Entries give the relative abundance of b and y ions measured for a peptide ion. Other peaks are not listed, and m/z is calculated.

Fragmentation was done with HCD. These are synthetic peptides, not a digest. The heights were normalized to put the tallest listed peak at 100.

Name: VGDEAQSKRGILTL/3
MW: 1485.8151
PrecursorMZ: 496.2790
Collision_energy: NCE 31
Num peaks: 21
132.10 5 y1
157.10 6 b2
233.15 7 y2
272.12 2 b3
346.23 1 y3
401.17 1 b4
444.29 1 y8²⁺
472.20 1 b5
486.25 1 b9²⁺
514.76 1 b10²⁺
543.84 6 y10²⁺
571.30 1 b11²⁺
608.36 12 y11²⁺
627.84 2 b12²⁺
665.87 21 y12²⁺
678.37 2 b13²⁺
694.38 100 y13²⁺
800.54 1 y7
887.57 3 y8
1015.63 1 y9
1086.66 1 y10

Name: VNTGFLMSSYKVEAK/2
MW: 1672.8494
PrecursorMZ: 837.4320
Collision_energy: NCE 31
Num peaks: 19
147.11 28 y1
214.12 53 b2
218.15 46 y2
315.17 10 b3
347.19 7 y3
446.26 18 y4
574.36 11 y5
578.31 8 y10²⁺
680.35 18 y12²⁺
730.88 41 y13²⁺
737.42 22 y6
787.90 21 y14²⁺
824.45 29 y7
911.48 85 y8
1042.52 100 y9
1155.61 68 y10
1302.68 20 y11
1359.70 36 y12
1460.75 18 y13

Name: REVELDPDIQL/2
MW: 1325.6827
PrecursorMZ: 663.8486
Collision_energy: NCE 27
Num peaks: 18
132.10 2 y1
260.16 27 y2
371.69 1 b6²⁺
373.24 3 y3
385.22 2 b3
420.22 1 b7²⁺
477.73 5 b8²⁺
514.26 4 b4
534.27 8 b9²⁺
585.32 10 y5
598.30 4 b10²⁺
627.35 13 b5
700.35 2 y6
742.37 65 b6
839.43 2 b7
954.45 100 b8
1067.54 77 b9
1195.60 5 b10

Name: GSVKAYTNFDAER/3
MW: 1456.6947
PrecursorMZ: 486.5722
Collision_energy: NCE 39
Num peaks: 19
145.06 8 b2
175.12 56 y1
188.10 2 y3²⁺
244.13 2 b3
304.16 15 y2
319.15 2 y5²⁺
372.22 4 b4
375.20 100 y3
443.26 16 b5
490.23 56 y4
606.32 9 b6
607.79 1 y10²⁺
637.29 17 y5
707.37 2 b7
751.34 6 y6
821.42 2 b8
852.38 1 y7
1015.45 1 y8
1086.49 1 y9

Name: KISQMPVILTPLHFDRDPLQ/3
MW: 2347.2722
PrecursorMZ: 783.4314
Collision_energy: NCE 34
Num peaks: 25
147.08 100 y1
242.19 10 b2
260.16 12 y2
329.22 6 b3
357.21 6 y3
457.28 7 b4
514.25 20 y8²⁺
556.33 6 b10²⁺
588.32 7 b5
619.32 18 y10²⁺
628.34 14 y5
669.84 9 y11²⁺
743.37 10 y6
782.93 28 y13²⁺
784.44 22 b7
880.99 16 y15²⁺
890.44 29 y7
897.52 20 b8
946.51 6 y16²⁺
1010.61 5 b9
1027.50 18 y8
1140.58 6 y9
1237.63 42 y10
1338.68 12 y11
1451.76 6 y12

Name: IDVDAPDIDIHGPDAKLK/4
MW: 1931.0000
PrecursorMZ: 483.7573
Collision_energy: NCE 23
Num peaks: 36
147.11 2 y1
229.12 29 b2
230.17 12 y4²⁺
260.20 2 y2
289.17 1 y8³⁺
326.86 2 y9³⁺
328.19 5 b3
336.21 1 y6²⁺
364.72 3 y7²⁺
388.29 1 y3
402.90 10 y11³⁺
433.25 8 y8²⁺
443.21 12 b4
459.33 4 y4
473.59 100 y13³⁺
489.79 17 y9²⁺
497.27 14 y14³⁺
514.25 29 b5
535.61 1 y15³⁺
547.30 46 y10²⁺
568.64 9 y16³⁺
603.85 32 y11²⁺
606.98 1 y17³⁺
611.30 1 b6
661.36 43 y12²⁺
671.41 2 y6
709.89 58 y13²⁺
726.33 10 b7
728.43 8 y7
737.35 1 b14²⁺
745.40 16 y14²⁺
802.92 30 y15²⁺
865.49 3 y8
954.44 1 b9
978.57 1 y9
1093.60 1 y10